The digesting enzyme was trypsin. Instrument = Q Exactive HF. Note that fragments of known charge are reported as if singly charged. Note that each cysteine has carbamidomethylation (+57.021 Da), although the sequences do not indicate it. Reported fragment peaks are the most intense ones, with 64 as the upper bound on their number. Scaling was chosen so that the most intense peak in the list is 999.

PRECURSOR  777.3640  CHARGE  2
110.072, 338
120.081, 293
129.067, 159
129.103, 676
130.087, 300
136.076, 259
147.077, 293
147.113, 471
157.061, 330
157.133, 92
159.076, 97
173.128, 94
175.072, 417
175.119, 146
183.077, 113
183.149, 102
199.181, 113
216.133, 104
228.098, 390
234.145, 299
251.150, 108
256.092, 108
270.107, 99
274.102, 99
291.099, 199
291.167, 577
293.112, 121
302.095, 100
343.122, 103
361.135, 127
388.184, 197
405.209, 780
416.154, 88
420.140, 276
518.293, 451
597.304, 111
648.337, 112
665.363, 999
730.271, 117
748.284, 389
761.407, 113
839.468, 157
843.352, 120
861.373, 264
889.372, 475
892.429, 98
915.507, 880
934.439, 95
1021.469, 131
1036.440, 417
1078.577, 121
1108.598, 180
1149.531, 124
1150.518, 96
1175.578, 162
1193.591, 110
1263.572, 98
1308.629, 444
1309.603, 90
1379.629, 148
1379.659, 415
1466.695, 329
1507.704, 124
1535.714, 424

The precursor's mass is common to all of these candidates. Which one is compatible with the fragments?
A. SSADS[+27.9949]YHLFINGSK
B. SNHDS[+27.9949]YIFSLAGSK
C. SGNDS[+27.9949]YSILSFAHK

Candidate A.

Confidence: 90%
Annotated peaks: immonium H (110.072), immonium F (120.081), y1-H2O (129.103), y1-NH3 (130.087), immonium Y (136.076), a2 (147.077), y1 (147.113), b2-H2O (157.061), internal SA (159.076), b2 (175.072), y2-H2O (216.133), b3-H2O (228.098), y2 (234.145), internal HL (251.150), internal SAD-H2O (256.092), internal SAD (274.102), y3 (291.167), b4-H2O (343.122), b4 (361.135), y4-NH3 (388.184), y4 (405.209), y5 (518.293), y10++ (597.304), y6-NH3 (648.337), y6 (665.363), a8 (861.373), b8 (889.372), y8 (915.507), b9 (1036.440), y9 (1078.577), b10 (1149.531), y10-H2O (1175.578), y10 (1193.591), b11 (1263.572), y11 (1308.629), y12 (1379.659), y13 (1466.695)